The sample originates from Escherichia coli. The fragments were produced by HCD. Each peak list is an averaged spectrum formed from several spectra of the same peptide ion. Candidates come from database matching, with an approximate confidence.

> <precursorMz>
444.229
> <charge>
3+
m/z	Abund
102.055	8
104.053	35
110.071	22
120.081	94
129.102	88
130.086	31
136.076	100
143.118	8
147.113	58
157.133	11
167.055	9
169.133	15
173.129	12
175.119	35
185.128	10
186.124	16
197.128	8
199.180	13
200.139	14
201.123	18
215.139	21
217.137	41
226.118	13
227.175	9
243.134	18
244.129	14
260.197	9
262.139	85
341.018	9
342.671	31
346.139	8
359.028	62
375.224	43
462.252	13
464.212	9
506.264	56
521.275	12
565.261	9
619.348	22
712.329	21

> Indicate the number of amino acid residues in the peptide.
The peptide has 11 residues.

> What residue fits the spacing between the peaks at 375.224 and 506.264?
The separation is 131.040, consistent with methionine (M) at residue mass 131.040.

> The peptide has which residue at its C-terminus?
That is lysine (K).

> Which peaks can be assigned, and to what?
136.076 immonium Y, 120.081 immonium F, 129.102 y1-H2O, 262.139 y2, 147.113 y1, 506.264 y4, 375.224 y3, 104.053 immonium M, 130.086 y1-NH3, 619.348 y5, 712.329 b6, 186.124 internal GK, 244.129 y2-H2O, 565.261 b5, 464.212 b4

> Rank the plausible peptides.
  YGKDTFLMIDK, probability 0.99

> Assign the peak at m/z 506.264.
m/z 506.264 is identified as y4, representing the last 4 residues (MIDK), charge 1+.